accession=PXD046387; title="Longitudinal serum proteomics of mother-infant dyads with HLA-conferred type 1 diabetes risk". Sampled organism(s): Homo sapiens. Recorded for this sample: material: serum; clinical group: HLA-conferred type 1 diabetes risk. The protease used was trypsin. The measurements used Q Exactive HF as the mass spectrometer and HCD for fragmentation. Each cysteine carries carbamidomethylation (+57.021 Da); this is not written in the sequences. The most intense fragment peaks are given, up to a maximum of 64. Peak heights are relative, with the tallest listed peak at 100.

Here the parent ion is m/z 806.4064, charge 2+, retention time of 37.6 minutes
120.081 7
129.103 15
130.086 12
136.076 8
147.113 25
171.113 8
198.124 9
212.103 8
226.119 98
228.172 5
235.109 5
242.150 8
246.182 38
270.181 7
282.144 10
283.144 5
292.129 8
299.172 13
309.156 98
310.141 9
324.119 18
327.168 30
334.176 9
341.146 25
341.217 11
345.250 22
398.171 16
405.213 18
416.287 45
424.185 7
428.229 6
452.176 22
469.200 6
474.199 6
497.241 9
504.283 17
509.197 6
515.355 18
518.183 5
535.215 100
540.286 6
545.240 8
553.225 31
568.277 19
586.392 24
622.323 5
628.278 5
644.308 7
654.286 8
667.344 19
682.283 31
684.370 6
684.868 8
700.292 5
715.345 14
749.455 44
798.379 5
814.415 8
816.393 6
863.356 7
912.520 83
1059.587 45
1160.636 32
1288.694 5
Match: (pyro)-EDPQTFYYAVAVVK
Match confidence: likely
Observed mass: 1610.798 Da
Interpreted peaks:
immonium F 120.081
y1-H2O 129.103
y1-NH3 130.086
immonium Y 136.076
y1 147.113
int. AV 171.113
int. PQ-CO 198.124
int. PQ 226.119
y2-H2O 228.172
int. YA 235.109
int. AVA 242.150
y2 246.182
int. VAV 270.181
int. PQT-H2O 309.156
b3 324.119
int. PQT 327.168
int. YAV 334.176
int. DPQ 341.146
int. AVAV 341.217
y3 345.250
int. YYA 398.171
int. YAVA 405.213
y4 416.287
a4 424.185
b4 452.176
int. FYY 474.199
int. YYAV 497.241
y5 515.355
b5-H2O 535.215
int. FYYA 545.240
b5 553.225
y6 586.392
b6-H2O 682.283
y12-H2O^2 684.370
y12-NH3^2 684.868
b6 700.292
y7 749.455
b7 863.356
y8 912.520
y9 1059.587
y10 1160.636
y11 1288.694